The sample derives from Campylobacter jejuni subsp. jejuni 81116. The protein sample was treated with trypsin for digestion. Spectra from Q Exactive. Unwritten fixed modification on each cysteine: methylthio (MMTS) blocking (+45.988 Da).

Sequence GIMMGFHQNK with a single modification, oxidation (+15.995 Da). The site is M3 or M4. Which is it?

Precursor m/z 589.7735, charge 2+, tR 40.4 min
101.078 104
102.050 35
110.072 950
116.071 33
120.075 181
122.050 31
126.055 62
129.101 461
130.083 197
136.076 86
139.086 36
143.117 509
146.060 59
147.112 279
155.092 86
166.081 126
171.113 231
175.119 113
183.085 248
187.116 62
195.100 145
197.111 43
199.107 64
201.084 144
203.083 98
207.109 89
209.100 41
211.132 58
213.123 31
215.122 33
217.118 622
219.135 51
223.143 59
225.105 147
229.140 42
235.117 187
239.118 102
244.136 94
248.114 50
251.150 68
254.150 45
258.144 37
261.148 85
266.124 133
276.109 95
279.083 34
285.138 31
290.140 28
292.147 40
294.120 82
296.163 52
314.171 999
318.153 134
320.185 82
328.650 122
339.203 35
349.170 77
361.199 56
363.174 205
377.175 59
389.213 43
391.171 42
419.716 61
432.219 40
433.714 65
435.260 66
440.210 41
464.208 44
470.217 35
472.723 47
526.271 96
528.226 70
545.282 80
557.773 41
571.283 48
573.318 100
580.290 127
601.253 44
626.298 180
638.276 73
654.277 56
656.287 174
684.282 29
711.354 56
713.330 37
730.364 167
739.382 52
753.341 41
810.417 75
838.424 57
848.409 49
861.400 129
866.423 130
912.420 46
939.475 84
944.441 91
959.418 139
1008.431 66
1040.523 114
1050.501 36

GIM[Oxidation]MGFHQNK, with M3 as the site. The site that agrees with b3 at 318.153 and y7 at 861.400 is M3 and not M4.

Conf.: high, 99%
Labelled peaks: 110.072: imm H, 129.101: y1-H2O, 143.117: a2, 147.112: y1, 171.113: b2, 254.150: b3-CH4SO, 318.153: b3, 389.213: y3, 526.271: y4, 557.773: precursor-CH4SO++, 713.330: y6-NH3, 730.364: y6, 861.400: y7, 944.441: y8-CH4SO, 1008.431: y8